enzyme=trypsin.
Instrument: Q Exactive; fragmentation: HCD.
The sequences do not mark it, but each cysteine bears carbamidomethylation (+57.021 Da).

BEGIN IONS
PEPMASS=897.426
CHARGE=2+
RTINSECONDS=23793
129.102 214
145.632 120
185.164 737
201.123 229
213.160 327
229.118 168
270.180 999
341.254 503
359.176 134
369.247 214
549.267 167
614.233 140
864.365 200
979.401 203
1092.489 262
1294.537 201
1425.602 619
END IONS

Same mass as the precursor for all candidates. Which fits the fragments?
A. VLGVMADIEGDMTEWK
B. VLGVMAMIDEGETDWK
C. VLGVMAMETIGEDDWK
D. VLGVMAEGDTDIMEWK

Answer: B
Ion matches (b and y): 5 for A, 8 for B, 6 for C and 5 for D.

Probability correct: 99%
Interpreted peaks:
- y1-H2O, 129.102
- a2, 185.164
- internal ID-CO, 201.123
- b2, 213.160
- internal ID, 229.118
- b3, 270.180
- a4, 341.254
- internal GVMA, 359.176
- b4, 369.247
- y4, 549.267
- y7, 864.365
- y8, 979.401
- y9, 1092.489
- y12, 1425.602